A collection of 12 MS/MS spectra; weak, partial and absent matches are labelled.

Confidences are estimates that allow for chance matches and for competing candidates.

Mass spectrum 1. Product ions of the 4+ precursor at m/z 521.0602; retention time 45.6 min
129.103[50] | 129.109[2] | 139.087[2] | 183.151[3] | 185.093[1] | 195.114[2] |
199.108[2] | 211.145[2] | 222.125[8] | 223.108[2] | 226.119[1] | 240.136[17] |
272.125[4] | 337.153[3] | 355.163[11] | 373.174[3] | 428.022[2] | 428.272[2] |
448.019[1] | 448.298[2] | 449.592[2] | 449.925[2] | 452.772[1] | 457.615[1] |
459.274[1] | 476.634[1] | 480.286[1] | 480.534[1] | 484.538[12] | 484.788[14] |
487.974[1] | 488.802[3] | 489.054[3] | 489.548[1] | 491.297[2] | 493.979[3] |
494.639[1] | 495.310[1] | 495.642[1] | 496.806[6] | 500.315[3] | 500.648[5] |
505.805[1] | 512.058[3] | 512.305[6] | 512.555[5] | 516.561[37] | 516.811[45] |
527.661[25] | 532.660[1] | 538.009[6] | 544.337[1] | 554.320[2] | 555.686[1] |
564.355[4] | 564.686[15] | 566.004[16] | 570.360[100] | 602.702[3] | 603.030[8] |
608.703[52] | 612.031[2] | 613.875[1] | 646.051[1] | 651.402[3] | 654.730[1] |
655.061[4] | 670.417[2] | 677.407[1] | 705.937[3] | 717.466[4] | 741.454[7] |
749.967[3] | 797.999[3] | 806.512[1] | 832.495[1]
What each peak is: -
Leading candidate: none found

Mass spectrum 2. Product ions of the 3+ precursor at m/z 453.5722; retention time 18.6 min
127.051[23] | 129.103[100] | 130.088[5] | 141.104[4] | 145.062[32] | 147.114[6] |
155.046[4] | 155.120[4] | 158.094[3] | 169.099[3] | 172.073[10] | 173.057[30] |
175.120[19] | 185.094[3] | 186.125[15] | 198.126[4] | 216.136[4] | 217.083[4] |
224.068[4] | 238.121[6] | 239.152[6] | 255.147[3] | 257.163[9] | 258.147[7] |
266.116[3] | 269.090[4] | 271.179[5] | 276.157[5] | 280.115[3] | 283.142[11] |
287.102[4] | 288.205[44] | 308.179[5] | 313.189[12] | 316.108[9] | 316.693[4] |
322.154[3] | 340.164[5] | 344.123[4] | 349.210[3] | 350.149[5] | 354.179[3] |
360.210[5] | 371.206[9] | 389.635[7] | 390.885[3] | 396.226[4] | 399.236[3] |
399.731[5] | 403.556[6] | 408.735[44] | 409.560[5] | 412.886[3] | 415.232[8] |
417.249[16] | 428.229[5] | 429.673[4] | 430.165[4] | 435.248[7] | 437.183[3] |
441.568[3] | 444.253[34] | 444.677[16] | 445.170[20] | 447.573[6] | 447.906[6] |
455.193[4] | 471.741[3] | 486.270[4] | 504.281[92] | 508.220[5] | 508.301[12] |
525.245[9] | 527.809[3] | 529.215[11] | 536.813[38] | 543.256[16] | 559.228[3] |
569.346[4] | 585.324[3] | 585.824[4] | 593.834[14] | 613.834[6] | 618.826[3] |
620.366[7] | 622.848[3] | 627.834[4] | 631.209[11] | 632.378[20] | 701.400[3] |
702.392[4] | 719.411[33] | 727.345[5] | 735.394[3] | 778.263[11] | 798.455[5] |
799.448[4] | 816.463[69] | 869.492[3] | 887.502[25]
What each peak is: -
Leading candidate: unknown

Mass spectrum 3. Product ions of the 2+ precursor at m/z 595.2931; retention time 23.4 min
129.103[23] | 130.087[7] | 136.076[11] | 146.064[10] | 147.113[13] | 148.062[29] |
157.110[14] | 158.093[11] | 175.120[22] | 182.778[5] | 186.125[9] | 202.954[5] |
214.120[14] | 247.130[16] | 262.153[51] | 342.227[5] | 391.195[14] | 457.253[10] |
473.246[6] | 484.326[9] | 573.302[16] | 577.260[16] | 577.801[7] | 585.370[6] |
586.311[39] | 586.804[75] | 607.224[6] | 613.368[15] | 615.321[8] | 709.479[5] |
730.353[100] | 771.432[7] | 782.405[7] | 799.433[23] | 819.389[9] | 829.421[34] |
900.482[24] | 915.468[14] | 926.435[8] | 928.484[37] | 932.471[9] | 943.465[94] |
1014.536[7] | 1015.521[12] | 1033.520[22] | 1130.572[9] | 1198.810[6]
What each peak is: -
Leading candidate: unknown

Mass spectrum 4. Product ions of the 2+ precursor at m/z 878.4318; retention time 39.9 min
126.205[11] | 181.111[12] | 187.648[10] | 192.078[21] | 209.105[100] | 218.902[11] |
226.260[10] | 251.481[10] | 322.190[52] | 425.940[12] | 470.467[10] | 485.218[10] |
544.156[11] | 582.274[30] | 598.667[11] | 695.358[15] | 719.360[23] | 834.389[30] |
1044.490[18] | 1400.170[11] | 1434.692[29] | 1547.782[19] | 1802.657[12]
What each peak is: -
Leading candidate: unidentified

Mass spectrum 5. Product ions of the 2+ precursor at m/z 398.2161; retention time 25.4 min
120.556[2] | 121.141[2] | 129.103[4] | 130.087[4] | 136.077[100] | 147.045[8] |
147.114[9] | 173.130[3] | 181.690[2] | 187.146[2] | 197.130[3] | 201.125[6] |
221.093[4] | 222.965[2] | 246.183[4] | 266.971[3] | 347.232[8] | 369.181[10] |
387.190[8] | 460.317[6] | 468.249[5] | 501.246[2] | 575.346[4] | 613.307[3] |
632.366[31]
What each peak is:
147.11  y1 +K
246.18  y2 +V
347.23  y3 +T
460.32  y4 +I
575.35  y5 +D
632.37  y6 +G
221.09  b2 +YG
129.10  y1-H2O
130.09  y1-NH3
173.13  TV-CO internal
201.13  TV internal
387.19  GDIT internal
136.08  imm. Y
Leading candidate: YGDITVK [confident, 98%]
Formula: C36H58N8O12

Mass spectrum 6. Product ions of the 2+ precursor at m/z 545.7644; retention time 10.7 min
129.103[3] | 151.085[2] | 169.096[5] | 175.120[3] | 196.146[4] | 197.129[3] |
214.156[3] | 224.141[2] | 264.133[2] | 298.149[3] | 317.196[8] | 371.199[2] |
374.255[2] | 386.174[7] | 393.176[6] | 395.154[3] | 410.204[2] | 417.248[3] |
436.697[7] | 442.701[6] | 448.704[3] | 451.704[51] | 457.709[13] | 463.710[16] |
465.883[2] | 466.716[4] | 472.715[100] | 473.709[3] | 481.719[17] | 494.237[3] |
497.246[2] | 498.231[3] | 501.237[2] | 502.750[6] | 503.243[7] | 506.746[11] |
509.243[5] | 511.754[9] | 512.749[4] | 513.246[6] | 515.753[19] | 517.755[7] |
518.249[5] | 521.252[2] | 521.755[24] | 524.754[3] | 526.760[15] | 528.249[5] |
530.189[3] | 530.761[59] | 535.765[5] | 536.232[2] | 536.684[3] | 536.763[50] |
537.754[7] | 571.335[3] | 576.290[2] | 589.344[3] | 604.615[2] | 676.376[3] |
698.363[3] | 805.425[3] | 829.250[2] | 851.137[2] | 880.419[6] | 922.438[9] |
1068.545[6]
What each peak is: -
Leading candidate: no confident match

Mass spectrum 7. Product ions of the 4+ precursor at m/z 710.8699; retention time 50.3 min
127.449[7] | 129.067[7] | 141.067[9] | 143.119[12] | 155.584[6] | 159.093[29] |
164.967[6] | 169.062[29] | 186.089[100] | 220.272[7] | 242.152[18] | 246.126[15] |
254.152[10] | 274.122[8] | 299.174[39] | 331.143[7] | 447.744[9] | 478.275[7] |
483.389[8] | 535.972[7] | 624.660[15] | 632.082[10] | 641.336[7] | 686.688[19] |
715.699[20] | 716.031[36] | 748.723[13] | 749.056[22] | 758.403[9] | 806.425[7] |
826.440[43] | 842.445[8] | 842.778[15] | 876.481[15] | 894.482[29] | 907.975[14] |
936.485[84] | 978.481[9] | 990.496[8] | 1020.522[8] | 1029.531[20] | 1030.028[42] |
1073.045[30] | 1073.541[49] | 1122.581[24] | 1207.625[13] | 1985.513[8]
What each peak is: -
Leading candidate: unassigned

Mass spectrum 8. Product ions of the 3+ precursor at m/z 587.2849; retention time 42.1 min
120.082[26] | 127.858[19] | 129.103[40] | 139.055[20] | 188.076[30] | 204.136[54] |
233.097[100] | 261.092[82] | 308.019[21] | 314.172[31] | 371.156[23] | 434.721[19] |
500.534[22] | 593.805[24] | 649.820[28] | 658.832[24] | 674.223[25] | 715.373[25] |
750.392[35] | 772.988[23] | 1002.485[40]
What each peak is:
204.14  y2 +GK
1002.49  y9
593.81  y11^2 +AL
750.39  y14^2 +ALE
261.09  b2 +ME
129.10  y1-H2O
649.82  y12-NH3^2
233.10  a2
314.17  EAL internal
120.08  imm. F
Leading candidate: MEALEALHNQASNFGK [fairly confident, 85%]
Formula: C75H118N22O25S

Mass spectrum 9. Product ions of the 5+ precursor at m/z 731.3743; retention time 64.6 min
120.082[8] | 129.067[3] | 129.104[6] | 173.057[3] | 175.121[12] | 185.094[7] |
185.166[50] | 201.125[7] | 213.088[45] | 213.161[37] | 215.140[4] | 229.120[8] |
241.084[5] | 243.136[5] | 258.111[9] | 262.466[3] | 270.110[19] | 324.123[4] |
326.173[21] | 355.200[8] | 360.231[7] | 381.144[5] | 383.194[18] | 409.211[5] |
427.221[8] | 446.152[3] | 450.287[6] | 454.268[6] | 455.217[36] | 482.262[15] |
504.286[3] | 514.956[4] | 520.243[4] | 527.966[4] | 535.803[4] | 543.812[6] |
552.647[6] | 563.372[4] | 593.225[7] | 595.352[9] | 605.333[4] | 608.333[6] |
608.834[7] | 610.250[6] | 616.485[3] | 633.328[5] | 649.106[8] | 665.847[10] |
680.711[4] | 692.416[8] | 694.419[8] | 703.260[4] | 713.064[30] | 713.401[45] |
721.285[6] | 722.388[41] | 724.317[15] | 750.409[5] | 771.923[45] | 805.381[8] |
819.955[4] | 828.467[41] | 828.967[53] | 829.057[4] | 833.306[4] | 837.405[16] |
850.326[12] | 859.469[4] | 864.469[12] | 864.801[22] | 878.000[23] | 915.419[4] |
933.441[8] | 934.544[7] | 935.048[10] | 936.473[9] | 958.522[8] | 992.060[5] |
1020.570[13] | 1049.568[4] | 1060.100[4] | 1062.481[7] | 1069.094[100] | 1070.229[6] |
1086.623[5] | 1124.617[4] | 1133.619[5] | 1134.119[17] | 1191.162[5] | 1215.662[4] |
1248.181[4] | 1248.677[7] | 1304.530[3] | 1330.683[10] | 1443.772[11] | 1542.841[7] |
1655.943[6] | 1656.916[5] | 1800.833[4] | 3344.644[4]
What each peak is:
175.12  y1 +R
450.29  y3 +FK
563.37  y4 +I
692.42  y5 +E
958.52  y7 +EH
1086.62  y8 +K
543.81  y8^2
1215.66  y9 +E
608.33  y9^2
1330.68  y10 +D
665.85  y10^2
1443.77  y11 +L
722.39  y11^2
1542.84  y12 +V
771.92  y12^2
514.96  y12^3
828.47  y13^2 +L
552.65  y13^3
878.00  y14^2 +V
934.54  y15^2 +L
992.06  y16^2 +D
1020.57  y17^2 +G
680.71  y17^3
1069.09  y18^2 +P
713.06  y18^3
1133.62  y19^2 +E
864.47  y22^3 +PDL
213.16  b2 +IV
360.23  b3 +F
504.29  b5 +SG
633.33  b6 +E
805.38  b8 +GD
933.44  b9 +Q
1062.48  b10 +E
819.96  y13-NH3^2
1060.10  y18-H2O^2
1124.62  y19-H2O^2
185.17  a2
605.33  a6
173.06  GD internal
185.09  PD-CO internal
201.13  DL-CO internal
213.09  PD internal
215.14  LE-CO internal
229.12  DL internal
243.14  LE internal
258.11  QE internal
270.11  PGD internal
326.17  PDL internal
383.19  PGDL internal
455.22  EPDL internal
482.26  PGDLV internal
595.35  PGDLVL internal
120.08  imm. F
608.83  y9^2 M+1
713.40  y18^3 M+1
828.97  y13^2 M+1
864.80  y22^3 M+1
935.05  y15^2 M+1
Leading candidate: IVFSGEGDQEPDLEPGDLVLVLDEKEHEIFKR [confident, 99%]
Formula: C163H254N40O55

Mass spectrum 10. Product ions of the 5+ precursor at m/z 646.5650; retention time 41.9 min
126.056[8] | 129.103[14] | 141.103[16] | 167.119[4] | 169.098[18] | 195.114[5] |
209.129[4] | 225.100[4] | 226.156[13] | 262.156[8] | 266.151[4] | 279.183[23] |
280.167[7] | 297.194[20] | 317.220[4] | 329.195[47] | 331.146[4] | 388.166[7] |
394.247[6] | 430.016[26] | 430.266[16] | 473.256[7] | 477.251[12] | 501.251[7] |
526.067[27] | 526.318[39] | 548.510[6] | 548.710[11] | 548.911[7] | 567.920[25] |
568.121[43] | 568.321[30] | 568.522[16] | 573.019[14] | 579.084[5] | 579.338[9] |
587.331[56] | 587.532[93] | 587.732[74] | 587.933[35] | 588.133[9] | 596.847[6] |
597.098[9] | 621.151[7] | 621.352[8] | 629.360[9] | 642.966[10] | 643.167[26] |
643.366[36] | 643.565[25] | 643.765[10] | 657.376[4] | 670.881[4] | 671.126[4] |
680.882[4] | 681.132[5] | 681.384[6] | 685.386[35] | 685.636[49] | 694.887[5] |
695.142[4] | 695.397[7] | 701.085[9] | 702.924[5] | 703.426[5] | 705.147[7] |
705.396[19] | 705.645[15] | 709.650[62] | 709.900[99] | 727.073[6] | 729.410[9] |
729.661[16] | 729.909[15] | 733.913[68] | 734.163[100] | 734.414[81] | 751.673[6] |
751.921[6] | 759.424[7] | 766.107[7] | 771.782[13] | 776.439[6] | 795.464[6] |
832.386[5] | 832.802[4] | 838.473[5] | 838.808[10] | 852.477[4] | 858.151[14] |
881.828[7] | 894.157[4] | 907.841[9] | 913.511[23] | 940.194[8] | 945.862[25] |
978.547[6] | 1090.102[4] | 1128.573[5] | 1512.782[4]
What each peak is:
657.38  y6
329.20  y6^2
702.92  y13^2
573.02  y15^3 +RR
701.09  y19^3
771.78  y21^3 +PD
795.46  y22^3 +A
838.47  y23^3 +E
913.51  y25^3 +PQ
945.86  y26^3 +P
587.33  y27^5 +P
226.16  b2 +KP
297.19  b3 +A
394.25  b4 +P
1128.57  b11
1512.78  b15
858.15  b24^3
209.13  b2-NH3
279.18  b3-H2O
280.17  b3-NH3
642.97  precursor-H2O^5
643.17  precursor-NH3^5
587.53  y27^5 M+1
587.73  y27^5 M+2
587.93  y27^5 M+3
643.37  precursor-NH3^5 M+1
643.57  precursor-NH3^5 M+2
643.77  precursor-NH3^5 M+3
703.43  y13^2 M+1
838.81  y23^3 M+1
Leading candidate: KPAPPPQEAPDVVADRRPPVILLDSAARPR [fairly confident, 90%]
Formula: C143H238N44O41

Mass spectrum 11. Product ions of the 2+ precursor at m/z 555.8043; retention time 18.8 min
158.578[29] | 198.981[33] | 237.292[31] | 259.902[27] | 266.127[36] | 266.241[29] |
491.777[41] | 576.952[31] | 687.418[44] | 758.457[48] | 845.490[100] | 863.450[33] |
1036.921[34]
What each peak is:
687.42  y6
758.46  y7 +A
845.49  y8 +S
491.78  y9^2 +H
266.13  b3 +AGH
Leading candidate: AGHSAVAIQTR [fairly confident, 90%]
Formula: C46H79N17O15

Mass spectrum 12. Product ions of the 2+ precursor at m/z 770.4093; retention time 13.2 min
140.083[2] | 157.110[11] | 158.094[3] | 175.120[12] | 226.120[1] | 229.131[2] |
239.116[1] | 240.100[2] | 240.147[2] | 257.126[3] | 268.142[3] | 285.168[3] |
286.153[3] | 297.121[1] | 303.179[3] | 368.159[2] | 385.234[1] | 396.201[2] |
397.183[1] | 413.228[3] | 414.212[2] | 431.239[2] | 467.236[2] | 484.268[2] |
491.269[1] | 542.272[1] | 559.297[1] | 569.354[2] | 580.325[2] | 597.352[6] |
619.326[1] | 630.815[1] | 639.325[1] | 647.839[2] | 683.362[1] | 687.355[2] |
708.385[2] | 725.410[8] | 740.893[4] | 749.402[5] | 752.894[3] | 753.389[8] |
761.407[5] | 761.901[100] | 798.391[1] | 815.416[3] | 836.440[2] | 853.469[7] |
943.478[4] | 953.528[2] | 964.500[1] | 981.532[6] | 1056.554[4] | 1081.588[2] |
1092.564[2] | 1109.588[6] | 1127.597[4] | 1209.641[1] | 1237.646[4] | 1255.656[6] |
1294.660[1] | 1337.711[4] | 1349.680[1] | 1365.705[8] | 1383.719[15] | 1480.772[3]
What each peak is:
175.12  y1 +R
303.18  y3 +GA
431.24  y4 +Q
559.30  y5 +Q
687.36  y6 +Q
815.42  y7 +Q
943.48  y8 +Q
1056.55  y9 +L
1127.60  y10 +A
1255.66  y11 +Q
1383.72  y12 +Q
285.17  b2 +RQ
413.23  b3 +Q
484.27  b4 +A
597.35  b5 +L
725.41  b6 +Q
853.47  b7 +Q
981.53  b8 +Q
491.27  b8^2
1109.59  b9 +Q
1237.65  b10 +Q
619.33  b10^2
1294.66  b11 +G
647.84  b11^2
1365.71  b12 +A
683.36  b12^2
157.11  y1-H2O
158.09  y1-NH3
229.13  y2-NH3
286.15  y3-NH3
414.21  y4-NH3
542.27  y5-NH3
798.39  y7-NH3
268.14  b2-NH3
396.20  b3-NH3
467.24  b4-NH3
580.33  b5-NH3
708.39  b6-NH3
836.44  b7-NH3
964.50  b8-NH3
1092.56  b9-NH3
639.33  b11-NH3^2
385.23  a3
569.35  a5
953.53  a8
1081.59  a9
1337.71  a12
761.41  precursor-H2O^2
761.90  precursor-NH3^2
257.13  QQ internal
Leading candidate: RQQALQQQQQGAR [confident, 99%]
Formula: C61H106N26O21

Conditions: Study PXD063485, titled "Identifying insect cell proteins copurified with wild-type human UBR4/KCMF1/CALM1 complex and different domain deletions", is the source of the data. Organism(s): Trichoplusia ni. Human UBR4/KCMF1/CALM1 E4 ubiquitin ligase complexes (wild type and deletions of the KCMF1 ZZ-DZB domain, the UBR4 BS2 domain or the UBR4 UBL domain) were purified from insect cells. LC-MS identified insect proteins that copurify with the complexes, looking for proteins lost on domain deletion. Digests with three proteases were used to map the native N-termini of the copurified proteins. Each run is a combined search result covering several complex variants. Sample details: strain: High Five cells; material: purified recombinant human UBR4/KCMF1/CALM1 complex with copurified insect proteins; extract: HisTrap affinity and size-exclusion purification. Protease: trypsin. Fragmentation: HCD; instrument: Orbitrap Exploris 480.